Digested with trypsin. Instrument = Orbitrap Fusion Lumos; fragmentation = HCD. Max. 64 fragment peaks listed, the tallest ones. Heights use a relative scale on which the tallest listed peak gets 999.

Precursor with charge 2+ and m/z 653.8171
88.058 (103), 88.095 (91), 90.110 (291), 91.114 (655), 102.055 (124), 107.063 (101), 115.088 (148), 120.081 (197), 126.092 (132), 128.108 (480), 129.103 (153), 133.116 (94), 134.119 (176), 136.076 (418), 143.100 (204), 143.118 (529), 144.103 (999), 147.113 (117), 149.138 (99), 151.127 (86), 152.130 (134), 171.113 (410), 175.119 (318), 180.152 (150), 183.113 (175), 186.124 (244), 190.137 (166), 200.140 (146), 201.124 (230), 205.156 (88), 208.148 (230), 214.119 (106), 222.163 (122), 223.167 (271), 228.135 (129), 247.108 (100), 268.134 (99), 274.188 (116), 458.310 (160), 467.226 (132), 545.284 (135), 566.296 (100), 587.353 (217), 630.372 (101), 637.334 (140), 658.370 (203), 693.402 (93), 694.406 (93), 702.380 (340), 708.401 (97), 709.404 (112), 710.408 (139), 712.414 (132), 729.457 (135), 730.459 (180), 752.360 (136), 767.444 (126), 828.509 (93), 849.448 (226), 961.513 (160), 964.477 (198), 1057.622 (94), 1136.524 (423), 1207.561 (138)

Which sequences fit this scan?
VAGDDFDEALVR
How sure: confident
Other possibilities: -

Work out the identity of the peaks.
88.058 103 ?
88.095 91 ?
90.110 291 ?
91.114 655 ?
102.055 124 immonium E
107.063 101 ?
115.088 148 ?
120.081 197 immonium F
126.092 132 ?
128.108 480 ?
129.103 153 ?
133.116 94 ?
134.119 176 ?
136.076 418 ?
143.100 204 ?
143.118 529 a(2)
144.103 999 ?
147.113 117 ?
149.138 99 ?
151.127 86 ?
152.130 134 ?
171.113 410 b(2)
175.119 318 y(1)
180.152 150 ?
183.113 175 ?
186.124 244 ?
190.137 166 ?
200.140 146 a(3)
201.124 230 ?
205.156 88 ?
208.148 230 ?
214.119 106 ?
222.163 122 ?
223.167 271 ?
228.135 129 b(3)
247.108 100 ?
268.134 99 ?
274.188 116 y(2)
458.310 160 y(4)
467.226 132 ?
545.284 135 ?
566.296 100 ?
587.353 217 y(5)
630.372 101 ?
637.334 140 ?
658.370 203 ?
693.402 93 ?
694.406 93 ?
702.380 340 y(6)
708.401 97 ?
709.404 112 ?
710.408 139 ?
712.414 132 ?
729.457 135 ?
730.459 180 ?
752.360 136 ?
767.444 126 ?
828.509 93 ?
849.448 226 y(7)
961.513 160 ?
964.477 198 y(8)
1057.622 94 ?
1136.524 423 y(10)
1207.561 138 y(11)

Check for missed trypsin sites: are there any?
No missed sites.

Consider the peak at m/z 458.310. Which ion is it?
Ion: y(4). m/z: 458.310. Corresponds to the last 4 residues (ALVR), charge 1+.

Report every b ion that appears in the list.
b2 and b3.